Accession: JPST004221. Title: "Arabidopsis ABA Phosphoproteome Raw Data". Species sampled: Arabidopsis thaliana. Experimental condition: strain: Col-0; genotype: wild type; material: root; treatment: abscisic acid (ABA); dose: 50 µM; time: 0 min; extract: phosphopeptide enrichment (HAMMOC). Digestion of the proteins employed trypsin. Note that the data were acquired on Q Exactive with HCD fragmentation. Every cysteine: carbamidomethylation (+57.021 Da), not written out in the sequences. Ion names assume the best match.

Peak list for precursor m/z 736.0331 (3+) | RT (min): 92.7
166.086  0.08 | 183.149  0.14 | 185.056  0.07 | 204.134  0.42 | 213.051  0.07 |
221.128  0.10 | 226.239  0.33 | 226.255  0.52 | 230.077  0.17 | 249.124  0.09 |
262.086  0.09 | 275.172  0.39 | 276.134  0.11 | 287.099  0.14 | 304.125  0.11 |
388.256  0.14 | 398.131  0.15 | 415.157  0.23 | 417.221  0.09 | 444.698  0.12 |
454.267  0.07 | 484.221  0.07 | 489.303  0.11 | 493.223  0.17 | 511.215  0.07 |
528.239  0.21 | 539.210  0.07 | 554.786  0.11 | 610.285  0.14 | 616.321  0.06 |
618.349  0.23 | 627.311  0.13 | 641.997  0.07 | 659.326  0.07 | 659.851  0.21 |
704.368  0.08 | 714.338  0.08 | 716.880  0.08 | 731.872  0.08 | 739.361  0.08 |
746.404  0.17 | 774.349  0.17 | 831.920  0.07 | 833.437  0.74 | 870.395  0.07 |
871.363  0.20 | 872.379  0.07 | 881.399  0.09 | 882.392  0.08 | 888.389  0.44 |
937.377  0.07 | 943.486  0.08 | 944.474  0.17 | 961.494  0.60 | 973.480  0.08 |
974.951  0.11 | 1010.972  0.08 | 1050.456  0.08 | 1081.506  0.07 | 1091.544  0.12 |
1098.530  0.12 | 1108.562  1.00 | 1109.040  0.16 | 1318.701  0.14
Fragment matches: 204.134 [y2 +GK], 275.172 [y3 +A], 388.256 [y4 +I], 489.303 [y5 +T], 618.349 [y6 +E], 746.404 [y7 +Q], 833.437 [y8 +S], 417.221 [y8²⁺], 961.494 [y9 +Q], 1108.562 [y10 +F], 554.786 [y10²⁺], 1318.701 [y12 +PL], 659.851 [y12²⁺], 716.880 [y13²⁺ +N], 230.077 [b2 +DN], 287.099 [b3 +G], 415.157 [b4 +Q], 528.239 [b5 +I], 627.311 [b6 +V], 774.349 [b7 +M(+15.99)], 888.389 [b8 +N], 1098.530 [b10 +PL], 943.486 [y9-H2O], 944.474 [y9-NH3], 1091.544 [y10-NH3], 213.051 [b2-NH3], 398.131 [b4-NH3], 511.215 [b5-NH3], 610.285 [b6-NH3], 871.363 [b8-NH3], 1081.506 [b10-NH3], 262.086 [int M(+15.99)N], 276.134 [int FQ]
Peptide candidates:
1) DNGQIVM(+15.99)NPLFQSQETIAGK (prob. 0.99)
Mods: oxidation on M7; Molecular formula: C94H152N26O33S; Calculated mass: 2205.0736 Da; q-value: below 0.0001; Protein match: Vacuolar protein sorting-associated protein 26A (VPS26A, Q9FJD0); Taxon: Arabidopsis thaliana; Residues whose order the peaks leave open: D1-N2, P9-L10, G19-K20